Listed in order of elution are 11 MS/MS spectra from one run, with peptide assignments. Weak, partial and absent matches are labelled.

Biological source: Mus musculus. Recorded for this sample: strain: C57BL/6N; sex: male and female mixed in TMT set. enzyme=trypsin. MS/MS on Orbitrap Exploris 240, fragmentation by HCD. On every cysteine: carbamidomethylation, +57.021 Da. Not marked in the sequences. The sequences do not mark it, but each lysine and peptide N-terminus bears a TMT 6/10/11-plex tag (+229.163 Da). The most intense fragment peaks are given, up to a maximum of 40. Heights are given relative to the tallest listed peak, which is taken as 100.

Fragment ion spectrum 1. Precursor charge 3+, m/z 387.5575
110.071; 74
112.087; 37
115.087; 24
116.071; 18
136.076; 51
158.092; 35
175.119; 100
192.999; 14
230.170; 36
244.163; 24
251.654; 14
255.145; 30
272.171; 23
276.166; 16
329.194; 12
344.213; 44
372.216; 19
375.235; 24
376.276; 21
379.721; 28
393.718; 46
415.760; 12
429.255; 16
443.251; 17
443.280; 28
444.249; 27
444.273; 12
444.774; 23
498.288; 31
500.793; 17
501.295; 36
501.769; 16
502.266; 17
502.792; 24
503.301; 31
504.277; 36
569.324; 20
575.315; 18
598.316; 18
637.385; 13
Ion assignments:
mz,ion
175.119,y1 +R
276.166,y2 +T
375.235,y3 +V
504.277,y4 +E
575.315,y5 +A
329.194,b4++
393.718,b5++ +E
443.251,b6++ +V
158.092,y1-NH3
498.288,b2-NH3
569.324,b3-NH3
112.087,Imm-R-NH3
230.170,tag ion
Proposed peptides:
1. REAAEVTR (99%)

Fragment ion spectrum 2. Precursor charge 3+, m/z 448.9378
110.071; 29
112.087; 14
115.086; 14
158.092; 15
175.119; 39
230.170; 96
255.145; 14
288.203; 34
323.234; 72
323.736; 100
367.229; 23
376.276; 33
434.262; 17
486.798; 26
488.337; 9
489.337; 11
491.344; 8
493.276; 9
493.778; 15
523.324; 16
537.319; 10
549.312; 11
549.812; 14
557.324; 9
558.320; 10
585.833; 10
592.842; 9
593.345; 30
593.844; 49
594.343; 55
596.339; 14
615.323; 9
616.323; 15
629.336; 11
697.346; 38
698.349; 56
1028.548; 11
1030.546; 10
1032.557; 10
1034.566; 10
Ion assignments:
mz,ion
175.119,y1 +R
629.336,y7
486.798,b6++
537.319,b7++ +T
158.092,y1-NH3
255.145,y2-NH3
112.087,Imm-R-NH3
230.170,tag ion
Proposed peptides:
1. KEGAAGTPR (90%)

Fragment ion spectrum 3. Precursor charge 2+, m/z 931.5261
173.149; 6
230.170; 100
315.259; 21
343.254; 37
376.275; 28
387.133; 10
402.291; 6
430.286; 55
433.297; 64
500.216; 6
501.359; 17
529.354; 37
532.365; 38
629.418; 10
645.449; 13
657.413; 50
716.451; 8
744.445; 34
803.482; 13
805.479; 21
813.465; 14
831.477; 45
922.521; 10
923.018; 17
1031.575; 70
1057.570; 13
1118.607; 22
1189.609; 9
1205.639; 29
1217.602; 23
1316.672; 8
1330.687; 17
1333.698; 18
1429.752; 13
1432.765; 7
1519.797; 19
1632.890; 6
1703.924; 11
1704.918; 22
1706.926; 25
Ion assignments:
mz,ion
376.275,y1 +K
433.297,y2 +G
532.365,y3 +V
645.449,y4 +I
805.479,y5 +C
1031.575,y7 +PE
1118.607,y8 +S
1205.639,y9 +S
1333.698,y10 +Q
1432.765,y11 +V
1519.797,y12 +S
343.254,b1 +L
430.286,b2 +S
529.354,b3 +V
657.413,b4 +Q
744.445,b5 +S
831.477,b6 +S
1057.570,b8 +PE
1217.602,b9 +C
1330.687,b10 +I
1429.752,b11 +V
1316.672,y10-NH3
813.465,b6-H2O
315.259,a1
402.291,a2
501.359,a3
629.418,a4
716.451,a5
803.482,a6
1189.609,a9
922.521,p-H2O++
923.018,p-NH3++
387.133,internal PEC
500.216,internal PECI
230.170,tag ion
Proposed peptides:
1. LSVQSSPECIVGK (99%)

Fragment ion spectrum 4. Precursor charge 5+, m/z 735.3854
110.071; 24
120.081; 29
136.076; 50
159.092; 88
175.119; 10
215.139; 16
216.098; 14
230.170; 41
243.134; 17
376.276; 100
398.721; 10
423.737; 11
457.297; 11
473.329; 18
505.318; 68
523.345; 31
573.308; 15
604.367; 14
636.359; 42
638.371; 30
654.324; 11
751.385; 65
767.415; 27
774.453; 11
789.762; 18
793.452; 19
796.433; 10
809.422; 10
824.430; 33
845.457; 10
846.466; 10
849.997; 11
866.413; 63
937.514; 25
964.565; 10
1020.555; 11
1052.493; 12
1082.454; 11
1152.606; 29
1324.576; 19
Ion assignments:
mz,ion
175.119,y1 +R
793.452,y12++
849.997,y13++ +L
809.422,y20+++
457.297,b3 +GIG
604.367,b4 +F
846.466,b7 +GQG
110.071,Imm-H
120.081,Imm-F
230.170,tag ion
Proposed peptides:
1. GIGFGQGAGCLSTDTGEHLGLQFQQSPKPAR (60%)

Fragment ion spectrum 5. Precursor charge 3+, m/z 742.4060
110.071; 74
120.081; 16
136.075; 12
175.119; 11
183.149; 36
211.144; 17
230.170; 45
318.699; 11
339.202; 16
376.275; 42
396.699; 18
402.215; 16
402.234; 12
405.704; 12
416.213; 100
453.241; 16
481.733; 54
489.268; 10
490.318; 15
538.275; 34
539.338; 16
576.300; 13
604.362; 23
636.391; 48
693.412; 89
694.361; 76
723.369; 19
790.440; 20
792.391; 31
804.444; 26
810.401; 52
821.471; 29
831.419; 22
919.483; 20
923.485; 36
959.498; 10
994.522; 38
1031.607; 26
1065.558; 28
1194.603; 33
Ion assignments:
mz,ion
376.275,y1 +K
539.338,y2 +Y
636.391,y3 +P
318.699,y3++
693.412,y4 +G
821.471,y5 +Q
1031.607,y7 +PI
489.268,b2 +QM
576.300,b3 +S
723.369,b4 +F
810.401,b5 +S
923.485,b6 +L
994.522,b7 +A
1065.558,b8 +A
1194.603,b9 +E
804.444,y5-NH3
792.391,b5-H2O
183.149,internal PI-CO
211.144,internal PI
339.202,internal PIQ
120.081,Imm-F
136.075,Imm-Y
230.170,tag ion
Proposed peptides:
1. QMSFSLAAEPIQGPYK (99%)

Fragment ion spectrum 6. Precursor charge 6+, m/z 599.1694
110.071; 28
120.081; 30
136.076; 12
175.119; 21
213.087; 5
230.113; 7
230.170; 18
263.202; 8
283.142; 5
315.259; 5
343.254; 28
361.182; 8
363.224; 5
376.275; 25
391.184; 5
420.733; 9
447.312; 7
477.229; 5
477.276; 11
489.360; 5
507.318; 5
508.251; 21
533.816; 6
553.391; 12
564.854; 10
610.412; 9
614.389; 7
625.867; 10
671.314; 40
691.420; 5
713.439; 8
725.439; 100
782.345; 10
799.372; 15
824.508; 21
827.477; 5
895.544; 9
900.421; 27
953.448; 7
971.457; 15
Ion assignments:
mz,ion
376.275,y1 +K
507.318,y2 +M
343.254,b1 +L
564.854,b6++
614.389,b7++ +V
827.477,b11++
315.259,a1
110.071,Imm-H
230.170,tag ion
Proposed peptides:
1. LEGEIKVPDVDISSPGINVEAPDIHMK (60%)

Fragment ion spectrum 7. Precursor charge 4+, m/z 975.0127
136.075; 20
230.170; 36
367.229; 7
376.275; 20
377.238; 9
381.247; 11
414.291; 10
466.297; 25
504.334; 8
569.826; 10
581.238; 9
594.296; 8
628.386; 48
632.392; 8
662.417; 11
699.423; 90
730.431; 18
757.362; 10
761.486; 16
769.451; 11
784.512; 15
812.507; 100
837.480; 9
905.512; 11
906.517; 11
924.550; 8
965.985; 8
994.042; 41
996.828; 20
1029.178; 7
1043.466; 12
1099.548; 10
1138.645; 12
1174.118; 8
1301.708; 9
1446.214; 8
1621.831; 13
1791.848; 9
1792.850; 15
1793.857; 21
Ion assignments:
mz,ion
376.275,y1 +K
504.334,y2 +Q
632.392,y3 +Q
769.451,y4 +H
730.431,y7++ +KWF
837.480,y9++ +VD
994.042,y12++ +PTD
1174.118,y15++ +CSL
1446.214,y20++
996.828,y21+++ +P
1029.178,y22+++ +P
414.291,b2 +AI
628.386,b4 +VD
699.423,b5 +A
812.507,b6 +L
784.512,a6
581.238,internal PPPCE
230.170,tag ion
Proposed peptides:
1. AIVDALPPPCESACSLPTDVDKWFHQQK (99%)

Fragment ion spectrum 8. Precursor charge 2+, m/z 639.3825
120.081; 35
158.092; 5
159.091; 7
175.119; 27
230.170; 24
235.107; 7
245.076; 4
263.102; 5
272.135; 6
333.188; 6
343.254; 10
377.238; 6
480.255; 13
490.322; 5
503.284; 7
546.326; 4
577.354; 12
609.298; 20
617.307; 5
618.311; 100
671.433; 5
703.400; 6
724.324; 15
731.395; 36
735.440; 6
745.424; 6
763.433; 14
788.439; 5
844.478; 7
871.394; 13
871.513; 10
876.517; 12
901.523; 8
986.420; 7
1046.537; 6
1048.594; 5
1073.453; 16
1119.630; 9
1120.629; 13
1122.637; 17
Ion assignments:
mz,ion
175.119,y1 +R
788.439,y6
901.523,y7 +L
377.238,b1 +F
490.322,b2 +L
577.354,b3 +S
763.433,b4 +W
876.517,b5 +I
158.092,y1-NH3
272.135,y2-NH3
745.424,b4-H2O
735.440,a4
120.081,Imm-F
159.091,Imm-W
230.170,tag ion
Proposed peptides:
1. FLSWILNR (99%)
Likely also present: ICDLLSDFDEFSAR (3+, m/z 639.65): y3 333.188, y4 480.255, b2 503.284, y5 609.298, b3 618.311, y6 724.324, b4 731.395, b5 844.478, y7 871.394, y8 986.420, b7 1046.537, y9 1073.453

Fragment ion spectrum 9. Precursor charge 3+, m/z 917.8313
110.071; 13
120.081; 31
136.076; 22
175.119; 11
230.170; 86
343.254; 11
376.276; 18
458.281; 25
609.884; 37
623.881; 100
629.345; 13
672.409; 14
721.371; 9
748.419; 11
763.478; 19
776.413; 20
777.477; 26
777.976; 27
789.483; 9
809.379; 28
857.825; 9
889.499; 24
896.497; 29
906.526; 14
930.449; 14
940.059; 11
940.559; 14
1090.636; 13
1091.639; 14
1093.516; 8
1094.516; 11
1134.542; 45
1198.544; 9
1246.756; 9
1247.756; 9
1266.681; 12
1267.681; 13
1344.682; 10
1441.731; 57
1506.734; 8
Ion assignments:
mz,ion
175.119,y1 +R
1198.544,y9
343.254,b1 +L
458.281,b2 +D
629.345,b4 +GN
776.413,b5 +F
889.499,b6 +L
1246.756,b7 +K
623.881,b7++
672.409,b8++ +P
777.477,b10++ +PI
940.059,b13++ +PLD
809.379,y6-CH4SO
1134.542,y9-CH4SO
1344.682,y11-CH4SO
1441.731,y12-CH4SO
748.419,a5
896.497,p-CH4SO+++
120.081,Imm-F
230.170,tag ion
777.976,b10++ 13C
940.559,b13++ 13C
1247.756,b7 13C
Proposed peptides:
1. LDGNFLKPPIPLDLM(ox)MCFR (55%)
2. LDGNFLKPPIPLDLMM(ox)CFR (45%)

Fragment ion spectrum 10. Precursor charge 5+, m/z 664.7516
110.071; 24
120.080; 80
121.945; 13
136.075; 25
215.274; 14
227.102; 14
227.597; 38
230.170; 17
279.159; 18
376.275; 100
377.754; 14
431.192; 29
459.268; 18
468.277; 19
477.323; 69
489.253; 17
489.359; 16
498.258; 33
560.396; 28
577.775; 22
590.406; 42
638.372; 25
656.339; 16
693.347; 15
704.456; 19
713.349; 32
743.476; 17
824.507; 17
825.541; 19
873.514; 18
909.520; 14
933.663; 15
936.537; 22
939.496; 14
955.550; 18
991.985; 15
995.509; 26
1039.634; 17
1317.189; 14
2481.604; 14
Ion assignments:
mz,ion
376.275,y1 +K
477.323,y2 +T
590.406,y3 +L
824.507,y5 +SF
955.550,y6 +M
468.277,b2 +TH
995.509,b7
498.258,b7++
713.349,b11++
489.253,b7-H2O++
227.102,internal PE
431.192,internal PFAD
110.071,Imm-H
120.080,Imm-F
230.170,tag ion
Proposed peptides:
1. THPSQSQPFADLSPEELTAVMSFLTK (90%)

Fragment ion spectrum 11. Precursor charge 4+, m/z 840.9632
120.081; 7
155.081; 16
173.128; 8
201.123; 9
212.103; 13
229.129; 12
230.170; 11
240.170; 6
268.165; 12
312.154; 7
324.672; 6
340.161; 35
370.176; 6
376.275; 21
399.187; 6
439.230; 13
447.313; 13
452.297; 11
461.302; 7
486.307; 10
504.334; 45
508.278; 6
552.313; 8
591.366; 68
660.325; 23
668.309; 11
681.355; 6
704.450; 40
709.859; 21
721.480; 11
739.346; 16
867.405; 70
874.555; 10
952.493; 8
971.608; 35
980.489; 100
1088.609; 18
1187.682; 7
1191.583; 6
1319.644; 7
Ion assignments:
mz,ion
376.275,y1 +K
447.313,y2 +A
504.334,y3 +G
591.366,y4 +S
704.450,y5 +L
874.555,y7 +GI
971.608,y8 +P
486.307,y8++
1187.682,y10 +DT
508.278,b2 +FM
668.309,b3 +C
739.346,b4 +A
867.405,b5 +Q
980.489,b6 +L
1191.583,b8 +PN
1319.644,b9 +Q
952.493,a6
155.081,internal PG
173.128,internal SI-CO
201.123,internal SI
212.103,internal PN
268.165,internal PGI
340.161,internal PNQ
439.230,internal PNQV
552.313,internal PNQVL
681.355,internal PNQVLE
120.081,Imm-F
230.170,tag ion
Proposed peptides:
1. FMCAQLPNQVLESISIIDTPGILSGAK (99%)